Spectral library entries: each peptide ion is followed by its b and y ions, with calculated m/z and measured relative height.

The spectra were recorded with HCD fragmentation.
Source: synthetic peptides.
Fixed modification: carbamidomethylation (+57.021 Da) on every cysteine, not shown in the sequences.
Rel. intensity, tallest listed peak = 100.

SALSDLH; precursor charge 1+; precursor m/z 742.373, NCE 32
156.077   100 y(1)
159.076   7 b(2)
269.161   45 y(2)
272.160   24 b(3)
359.193   5 b(4)
384.188   14 y(3)
471.220   21 y(4)
474.219   24 b(5)
584.304   9 y(5)
587.304   6 b(6)
655.341   2 y(6)

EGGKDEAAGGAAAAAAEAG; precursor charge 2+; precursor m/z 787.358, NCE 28
147.076   12 y(2)
276.119   10 y(3)
347.156   9 y(4)
372.188   2 b(4)
418.193   6 y(5)
436.691   4 b(10)²⁺
472.209   33 b(11)²⁺
487.215   4 b(5)
489.230   5 y(6)
507.728   70 b(12)²⁺
543.247   100 b(13)²⁺
560.267   3 y(7)
578.765   87 b(14)²⁺
614.284   54 b(15)²⁺
616.257   7 b(6)
631.305   2 y(8)
649.802   17 b(16)²⁺
687.294   14 b(7)
714.323   16 b(17)²⁺
749.842   3 b(18)²⁺
758.332   19 b(8)
815.353   4 b(9)
872.374   5 b(10)
943.412   13 b(11)
1014.449   16 b(12)
1085.486   14 b(13)
1156.523   16 b(14)
1227.560   14 b(15)
1298.597   9 b(16)

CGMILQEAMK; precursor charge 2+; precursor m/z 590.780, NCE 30
147.113   15 y(1)
218.059   56 b(2)
278.153   10 y(2)
349.100   100 b(3)
462.184   14 b(4)
478.233   14 y(4)
575.268   1 b(5)
606.292   28 y(5)
719.376   85 y(6)
832.460   65 y(7)
903.406   3 b(8)
963.500   28 y(8)
1020.522   21 y(9)

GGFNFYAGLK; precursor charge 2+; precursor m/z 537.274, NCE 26
115.050   5 b(2)
147.113   18 y(1)
260.197   4 y(2)
262.119   41 b(3)
317.218   24 y(3)
376.162   12 b(4)
388.255   33 y(4)
406.719   4 y(7)²⁺
480.253   24 y(8)²⁺
508.764   4 y(9)²⁺
523.230   8 b(5)
551.319   84 y(5)
686.293   1 b(6)
698.387   84 y(6)
757.330   2 b(7)
812.430   100 y(7)
927.436   2 b(9)
959.499   8 y(8)

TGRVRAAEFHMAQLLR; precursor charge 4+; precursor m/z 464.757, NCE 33
158.092   2 b(3)²⁺
175.119   14 y(1)
285.677   2 b(5)²⁺
288.203   7 y(2)
356.714   2 b(7)²⁺
366.215   1 y(6)²⁺
375.869   21 b(10)³⁺
401.287   16 y(3)
419.549   5 b(11)³⁺
421.236   49 b(8)²⁺
434.745   3 y(7)²⁺
443.228   7 b(12)³⁺
485.914   5 b(13)³⁺
494.770   62 b(9)²⁺
508.279   2 y(8)²⁺
529.346   34 y(4)
563.299   100 b(10)²⁺
600.383   57 y(5)
628.819   5 b(11)²⁺
664.338   5 b(12)²⁺
728.367   4 b(13)²⁺
731.423   22 y(6)
988.532   2 b(9)

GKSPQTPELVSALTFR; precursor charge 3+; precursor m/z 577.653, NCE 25
175.119   1 y(1)
186.124   18 b(2)
273.156   1 b(3)
322.187   7 y(2)
347.698   7 y(6)²⁺
397.232   4 y(7)²⁺
413.209   1 b(8)²⁺
423.235   24 y(3)
469.751   11 b(9)²⁺
498.267   3 b(5)
519.285   11 b(10)²⁺
536.319   35 y(4)
562.801   6 b(11)²⁺
566.822   18 y(10)²⁺
598.320   5 b(12)²⁺
599.315   11 b(6)
607.356   28 y(5)
617.346   3 y(11)²⁺
654.862   2 b(13)²⁺
694.388   100 y(6)
773.417   4 y(14)²⁺
793.457   20 y(7)
825.410   13 b(8)
906.541   4 y(8)
938.494   28 b(9)
1037.563   8 b(10)
1132.636   1 y(10)

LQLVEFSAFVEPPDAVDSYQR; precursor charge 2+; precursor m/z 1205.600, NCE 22
175.119   3 y(1)
242.150   3 b(2)
303.178   2 y(2)
355.234   4 b(3)
454.302   4 b(4)
466.241   1 y(3)
553.273   4 y(4)
583.345   5 b(5)
668.300   5 y(5)
730.413   6 b(6)
767.368   2 y(6)
817.445   4 b(7)
838.405   3 y(7)
888.483   12 b(8)
1035.551   13 b(9)
1050.485   3 y(9)
1085.029   1 y(19)²⁺
1134.619   23 b(10)
1147.538   100 y(10)
1263.662   37 b(11)
1276.580   34 y(11)
1375.649   12 y(12)
1522.717   10 y(13)
1593.754   4 y(14)
1680.786   4 y(15)
1827.855   2 y(16)
1956.897   2 y(17)

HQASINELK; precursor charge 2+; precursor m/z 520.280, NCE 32
147.113   62 y(1)
260.197   45 y(2)
266.125   77 b(2)
326.164   6 b(6)²⁺
337.162   10 b(3)
389.239   6 y(3)
390.685   8 b(7)²⁺
424.194   8 b(4)
503.282   26 y(4)
537.278   13 b(5)
616.366   4 y(5)
651.321   29 b(6)
703.398   21 y(6)
774.436   100 y(7)
780.363   69 b(7)
893.448   17 b(8)
902.494   57 y(8)

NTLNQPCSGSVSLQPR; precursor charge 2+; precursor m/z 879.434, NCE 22
175.119   2 y(1)
216.098   7 b(2)
272.172   28 y(2)
329.182   10 b(3)
400.230   17 y(3)
443.225   11 b(4)
513.314   3 y(4)
571.283   41 b(5)
594.296   4 y(11)²⁺
600.346   17 y(5)
658.325   6 y(12)²⁺
668.336   2 b(6)
715.346   13 y(13)²⁺
771.888   17 y(14)²⁺
786.447   3 y(7)
822.412   5 y(15)²⁺
828.367   3 b(7)
843.468   7 y(8)
930.500   5 y(9)
1090.531   5 y(10)
1158.521   7 b(11)
1187.584   100 y(11)
1315.642   11 y(12)
1358.637   5 b(13)
1429.685   13 y(13)
1486.695   10 b(14)

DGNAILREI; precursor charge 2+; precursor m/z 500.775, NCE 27
132.102   13 y(1)
173.056   7 b(2)
261.145   1 y(2)
287.099   23 b(3)
358.136   29 b(4)
417.246   26 y(3)
471.220   5 b(5)
530.330   100 y(4)
643.414   69 y(5)
714.451   32 y(6)
740.405   4 b(7)
828.494   7 y(7)
869.448   6 b(8)
885.515   4 y(8)

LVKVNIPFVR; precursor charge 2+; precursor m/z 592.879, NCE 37
175.119   20 y(1)
213.160   7 b(2)
274.187   3 y(2)
341.255   3 b(3)
421.256   3 y(3)
440.323   14 b(4)
486.803   26 y(8)²⁺
518.309   65 y(4)
536.337   2 y(9)²⁺
554.366   3 b(5)
631.393   17 y(5)
745.436   100 y(6)
844.504   98 y(7)
972.599   53 y(8)
1071.667   3 y(9)

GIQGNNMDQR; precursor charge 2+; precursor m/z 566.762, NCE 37
171.113   14 b(2)
175.119   19 y(1)
299.171   2 b(3)
303.178   100 y(2)
418.204   15 y(3)
549.245   15 y(4)
663.288   13 y(5)
777.331   14 y(6)
834.352   65 y(7)
962.411   22 y(8)

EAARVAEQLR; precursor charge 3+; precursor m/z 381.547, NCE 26
175.119   20 y(1)
201.087   5 b(2)
208.634   1 y(3)²⁺
288.203   30 y(2)
416.262   67 y(3)
436.259   13 y(7)²⁺
471.778   54 y(8)²⁺
507.296   25 y(9)²⁺
527.294   30 b(5)
545.304   100 y(4)
598.331   7 b(6)
616.341   30 y(5)
715.410   5 y(6)

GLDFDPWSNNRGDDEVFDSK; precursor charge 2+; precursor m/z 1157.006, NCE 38
147.113   27 y(1)
171.113   33 b(2)
234.145   100 y(2)
286.140   51 b(3)
349.172   37 y(3)
496.240   37 y(4)
548.235   2 b(5)
595.309   10 y(5)
724.351   5 y(6)
831.367   2 b(7)
839.378   6 y(7)
883.392   27 y(15)²⁺
1167.528   2 y(10)
1395.614   2 y(12)
1474.635   2 b(13)
1482.646   5 y(13)
1589.661   4 b(14)
1668.725   1 y(14)
1765.778   3 y(15)